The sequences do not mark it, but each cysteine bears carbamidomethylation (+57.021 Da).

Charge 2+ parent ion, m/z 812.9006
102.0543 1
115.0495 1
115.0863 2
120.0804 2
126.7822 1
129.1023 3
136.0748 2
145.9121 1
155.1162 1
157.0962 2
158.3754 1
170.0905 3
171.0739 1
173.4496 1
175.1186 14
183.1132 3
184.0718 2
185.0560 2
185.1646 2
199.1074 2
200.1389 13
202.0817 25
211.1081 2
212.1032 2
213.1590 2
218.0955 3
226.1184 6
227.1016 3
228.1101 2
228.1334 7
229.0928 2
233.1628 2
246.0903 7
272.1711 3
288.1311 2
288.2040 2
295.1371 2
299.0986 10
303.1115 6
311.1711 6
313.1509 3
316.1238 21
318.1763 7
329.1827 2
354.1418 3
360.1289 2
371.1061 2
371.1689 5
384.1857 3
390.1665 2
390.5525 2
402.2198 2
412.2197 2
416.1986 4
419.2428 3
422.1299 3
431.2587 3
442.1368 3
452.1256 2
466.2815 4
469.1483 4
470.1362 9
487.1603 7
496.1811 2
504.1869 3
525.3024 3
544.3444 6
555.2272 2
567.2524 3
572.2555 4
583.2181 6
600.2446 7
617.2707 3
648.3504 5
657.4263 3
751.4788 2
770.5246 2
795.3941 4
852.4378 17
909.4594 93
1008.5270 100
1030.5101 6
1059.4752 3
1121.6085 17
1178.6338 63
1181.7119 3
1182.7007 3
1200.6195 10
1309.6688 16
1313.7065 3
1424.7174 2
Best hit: SNNMGIVGGFTQMIR [0.99]
Elemental formula: C68H113N21O21S2 | Share of listed intensity explained: 69% | Backbone bonds with an ion: 11 of 14 | Observed mass: 1623.787 Da | Order not shown by the fragments: S1-N2, G9-F10, T11-Q12
Matched peaks:
y1: 175.1186
y2: 288.2040
y3: 419.2428
y5: 648.3504
y7: 852.4378
y8: 909.4594
y9: 1008.5270
y10: 1121.6085
y11: 1178.6338
y12: 1309.6688
b2: 202.0817
b3: 316.1238
b5: 504.1869
b6: 617.2707
y3-17: 402.2198
b2-18: 184.0718
b2-17: 185.0560
b3-17: 299.0986
b5-17: 487.1603
b6-17: 600.2446
a3: 288.1311
internal GG: 115.0495
internal VG-28: 129.1023
internal VG: 157.0962
internal IV-28: 185.1646
internal IV: 213.1590
internal NM-28: 218.0955
internal NN: 229.0928
internal NM: 246.0903
internal NMG: 303.1115
internal NMGI: 416.1986
immonium F: 120.0804

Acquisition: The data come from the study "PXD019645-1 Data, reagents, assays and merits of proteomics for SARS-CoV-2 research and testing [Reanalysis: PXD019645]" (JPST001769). Enzymatic digestion was performed using trypsin. The instrument used was Orbitrap Fusion Lumos.